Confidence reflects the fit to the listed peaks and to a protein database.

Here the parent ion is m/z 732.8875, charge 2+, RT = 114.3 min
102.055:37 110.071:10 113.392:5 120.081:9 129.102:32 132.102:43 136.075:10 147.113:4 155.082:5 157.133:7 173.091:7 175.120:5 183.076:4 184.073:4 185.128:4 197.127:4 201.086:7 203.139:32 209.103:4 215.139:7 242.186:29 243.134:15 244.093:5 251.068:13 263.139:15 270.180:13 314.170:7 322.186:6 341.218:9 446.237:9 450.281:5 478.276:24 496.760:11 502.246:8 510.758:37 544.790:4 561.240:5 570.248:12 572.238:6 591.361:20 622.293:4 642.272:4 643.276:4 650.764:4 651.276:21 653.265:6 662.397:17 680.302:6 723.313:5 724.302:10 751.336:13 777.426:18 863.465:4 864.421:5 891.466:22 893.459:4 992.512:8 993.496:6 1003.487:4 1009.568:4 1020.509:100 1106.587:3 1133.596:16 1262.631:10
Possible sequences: {"(+57.02)-VIAHLADNELEAL": "likely, 65%"}
Fragment ions: b9 at 1020.51, y1 at 132.10, b9 2+ at 510.76, Imm-E at 102.06, y2 at 203.14, a1 at 129.10, a2 at 242.19, b4 at 478.28, b8 at 891.47, b5 at 591.36, b7 at 777.43, b6 at 662.40, b10 at 1133.60, int(EL) at 243.13, b2 at 270.18, Imm-H at 110.07, b11 at 1262.63, b8 2+ at 446.24, b3 at 341.22, b9-NH3 2+ at 502.25, a9 at 992.51, y3-H2O at 314.17, int(EL-CO) at 215.14, int(EA-CO) at 173.09, int(EA) at 201.09, int(IAH) at 322.19, a4 at 450.28, int(NE) at 244.09, b9-NH3 at 1003.49, int(EA-H2O) at 183.08, int(AH) at 209.10, y2-H2O at 185.13

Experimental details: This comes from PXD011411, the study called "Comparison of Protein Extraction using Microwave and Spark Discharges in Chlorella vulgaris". The sample is from Chlorella vulgaris. Recorded for this sample: material: whole cells; treatment: spark discharge; extract: pellet; time: directly processed. Digestion of the proteins employed trypsin. Measured on Q Exactive (HCD).